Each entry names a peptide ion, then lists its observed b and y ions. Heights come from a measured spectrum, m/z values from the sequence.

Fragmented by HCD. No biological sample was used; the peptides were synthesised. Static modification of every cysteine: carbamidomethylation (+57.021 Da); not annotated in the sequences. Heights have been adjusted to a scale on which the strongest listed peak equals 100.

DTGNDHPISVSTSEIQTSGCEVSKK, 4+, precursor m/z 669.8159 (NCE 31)
147.11  13 (y1)
217.08  70 (b2)
275.21  5 (y2)
362.24  19 (y3)
375.69  4 (y6^2+)
404.21  3 (y7^2+)
447.72  9 (y8^2+)
461.31  10 (y4)
469.20  3 (b9^2+)
498.24  11 (y9^2+)
562.27  14 (y10^2+)
612.78  8 (b12^2+)
618.82  26 (y11^2+)
640.23  9 (b6)
647.33  5 (y18^3+)
679.68  5 (y19^3+)
683.34  14 (y12^2+)
725.36  7 (y20^3+)
726.85  32 (y13^2+)
750.38  7 (y6)
777.38  27 (y14^2+)
807.40  33 (y7)
820.73  100 (y23^3+)
820.89  55 (y15^2+)
850.37  7 (b8)
870.43  10 (y16^2+)
894.43  39 (y8)
913.94  15 (y17^2+)
937.40  15 (b9)
995.48  54 (y9)
1019.01  22 (y19^2+)
1123.54  33 (y10)
1224.55  20 (b12)
1236.63  8 (y11)

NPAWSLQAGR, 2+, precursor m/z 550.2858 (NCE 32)
175.12  7 (y1)
212.10  52 (b2)
232.14  6 (y2)
283.14  28 (b3)
303.18  13 (y3)
409.22  2 (y7^2+)
431.24  22 (y4)
469.22  4 (b4)
493.26  21 (y9^2+)
544.32  28 (y5)
556.25  1 (b5)
631.35  88 (y6)
797.39  1 (b7)
817.43  100 (y7)
888.47  35 (y8)
985.52  2 (y9)

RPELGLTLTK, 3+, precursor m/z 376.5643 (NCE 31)
147.11  63 (y1)
248.16  67 (y2)
254.16  55 (b2)
361.24  21 (y3)
383.20  100 (b3)
462.29  51 (y4)
496.29  16 (b4)
553.31  91 (b5)
575.38  4 (y5)
632.40  23 (y6)
666.39  12 (b6)

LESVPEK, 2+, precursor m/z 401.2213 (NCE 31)
147.11  8 (y1)
243.13  19 (b2)
276.16  3 (y2)
330.17  5 (b3)
373.21  100 (y3)
472.28  4 (y4)
559.31  36 (y5)
688.35  29 (y6)

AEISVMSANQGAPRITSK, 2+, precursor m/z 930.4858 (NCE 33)
147.11  21 (y1)
201.09  86 (b2)
234.14  14 (y2)
314.17  26 (b3)
335.19  7 (y3)
401.20  35 (b4)
448.28  5 (y4)
500.27  11 (b5)
680.85  13 (y13^2+)
701.43  73 (y6)
730.39  8 (y14^2+)
772.47  13 (y7)
773.90  14 (y15^2+)
829.49  51 (y8)
957.55  26 (y9)
1071.59  62 (y10)
1142.63  44 (y11)
1229.66  92 (y12)
1360.70  100 (y13)
1459.77  19 (y14)
1546.80  31 (y15)

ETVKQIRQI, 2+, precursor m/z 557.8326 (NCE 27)
132.10  2 (y1)
231.10  20 (b2)
260.16  7 (y2)
330.17  6 (b3)
393.25  45 (y6^2+)
416.26  32 (y3)
428.26  8 (b7^2+)
442.79  48 (y7^2+)
458.26  4 (b4)
492.29  46 (b8^2+)
493.31  36 (y8^2+)
529.35  51 (y4)
586.32  13 (b5)
657.40  100 (y5)
699.40  7 (b6)
785.50  75 (y6)
855.50  9 (b7)
884.57  24 (y7)

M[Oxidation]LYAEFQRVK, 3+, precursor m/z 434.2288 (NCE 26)
147.11  10 (y1)
246.18  2 (y2)
261.13  7 (b2)
265.67  1 (y4^2+)
339.21  26 (y5^2+)
402.28  8 (y3)
403.73  17 (y6^2+)
424.19  6 (b3)
439.25  71 (y7^2+)
495.23  1 (b4)
520.78  100 (y8^2+)
528.25  1 (b8^2+)
530.34  18 (y4)
577.32  23 (y9^2+)
624.27  2 (b5)
677.41  19 (y5)
806.45  16 (y6)
877.49  12 (y7)

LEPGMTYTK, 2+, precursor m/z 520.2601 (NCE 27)
147.11  4 (y1)
243.13  22 (b2)
248.16  1 (y2)
399.20  100 (y7^2+)
411.22  2 (y3)
512.27  3 (y4)
643.31  2 (y5)
700.33  9 (y6)
797.39  64 (y7)
926.43  1 (y8)

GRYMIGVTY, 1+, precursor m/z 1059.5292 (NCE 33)
182.08  7 (y1)
214.13  96 (b2)
283.13  74 (y2)
377.19  47 (b3)
508.23  75 (b4)
552.30  18 (y5)
621.32  65 (b5)
678.34  56 (b6)
777.41  66 (b7)
878.46  100 (b8)
1002.51  12 (y8)

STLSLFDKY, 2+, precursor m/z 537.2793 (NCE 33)
182.08  20 (y1)
189.09  78 (b2)
302.17  9 (b3)
310.18  62 (y2)
343.18  3 (y5^2+)
389.20  13 (b4)
425.20  49 (y3)
443.24  4 (y7^2+)
446.74  2 (b8^2+)
502.29  2 (b5)
572.27  60 (y4)
649.36  1 (b6)
685.36  39 (y5)
764.38  1 (b7)
772.39  100 (y6)
885.47  57 (y7)
892.48  1 (b8)
986.52  3 (y8)

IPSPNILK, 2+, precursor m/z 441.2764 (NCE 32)
147.11  16 (y1)
211.14  9 (b2)
260.20  8 (y2)
292.69  9 (y5^2+)
298.18  2 (b3)
336.21  2 (y6^2+)
373.28  6 (y3)
384.73  100 (y7^2+)
487.32  5 (y4)
509.27  24 (b5)
584.38  96 (y5)
622.36  13 (b6)
671.41  58 (y6)
735.44  1 (b7)
768.46  49 (y7)

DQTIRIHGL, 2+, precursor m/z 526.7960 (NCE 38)
132.10  25 (y1)
189.12  15 (y2)
244.09  42 (b2)
326.18  43 (y3)
345.14  11 (b3)
432.74  11 (b7^2+)
439.27  8 (y4)
595.37  40 (y5)
614.33  59 (b5)
708.45  35 (y6)
727.41  29 (b6)
809.50  100 (y7)
864.47  12 (b7)